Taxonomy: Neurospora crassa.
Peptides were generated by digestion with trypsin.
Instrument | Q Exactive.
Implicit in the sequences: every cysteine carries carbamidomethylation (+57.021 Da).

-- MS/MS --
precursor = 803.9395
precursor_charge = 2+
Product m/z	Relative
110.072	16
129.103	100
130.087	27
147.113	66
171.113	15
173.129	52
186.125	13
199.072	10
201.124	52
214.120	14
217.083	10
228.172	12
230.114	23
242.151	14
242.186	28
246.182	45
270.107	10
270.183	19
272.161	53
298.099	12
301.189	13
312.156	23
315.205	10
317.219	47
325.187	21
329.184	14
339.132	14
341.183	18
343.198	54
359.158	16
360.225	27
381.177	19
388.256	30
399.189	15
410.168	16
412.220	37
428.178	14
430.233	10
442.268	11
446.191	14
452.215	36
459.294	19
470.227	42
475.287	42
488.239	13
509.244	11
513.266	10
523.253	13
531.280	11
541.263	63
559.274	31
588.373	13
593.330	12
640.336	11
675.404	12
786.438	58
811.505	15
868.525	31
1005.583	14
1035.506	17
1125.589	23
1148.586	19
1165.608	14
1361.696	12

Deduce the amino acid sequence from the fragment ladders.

The precursor at m/z 803.9395, charge 2+, has a neutral mass of 1605.864 Da.

The y ladder begins at 19.018 (water plus a proton) and is read from the C-terminus:
y1 147.113: +128.095 = K
y2 246.182: +99.069 = V
y3 360.225: +114.043 = N
y4 459.294: +99.069 = V
y(n) 811.505: +352.211 = a gap, not read here
y(n) 868.525: +57.020 = G
y(n) 1005.583: +137.058 = H
y(n) 1165.608: +160.025 = C(+57.02)
Mass difference, last y ion to MH+: 441.26 = a gap, not read here

In the b series, reading runs from the N-terminus and begins at a proton (1.007):
b2 201.124: +200.117 = maybe L/I + S, or T + V; order not shown
b3 272.161: +71.037 = A
b4 343.198: +71.037 = A
b5 442.268: +99.070 = V
b(n) 1035.506: +593.238 = a gap, not read here
b(n) 1148.586: +113.080 = L/I
b(n) 1361.696: +213.110 = maybe G + R, or N + V; order not shown
(MH+ - H2O) less the final b ion: 227.17 = maybe K + V; order not shown

b 1035.506 plus y 811.505 differs from the neutral mass plus two protons by 239.13 = a gap, not read here

Sequence with mass gaps: (200.117 Da)AAVCHG(239.13 Da)LVNVK. Mass does not tell L from I, so L stands for either.

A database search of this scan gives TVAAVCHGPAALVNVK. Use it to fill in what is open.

200.117 Da is TV, whose residues add up to 200.116.
239.13 Da is PAA, whose residues add up to 239.127.
Whole peptide: calculated 1605.866 Da, measured 1605.864.

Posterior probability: 99%
Annotation: 147.113 is y1, 246.182 is y2, 360.225 is y3, 459.294 is y4, 811.505 is y8, 868.525 is y9, 1005.583 is y10, 1165.608 is y11, 201.124 is b2, 272.161 is b3, 343.198 is b4, 442.268 is b5, 1035.506 is b11, 1148.586 is b12, 1361.696 is b14, 129.103 is y1-H2O, 130.087 is y1-NH3, 228.172 is y2-H2O, 325.187 is b4-H2O, 173.129 is a2, 315.205 is a4, 242.151 is internal VAA, 110.072 is immonium H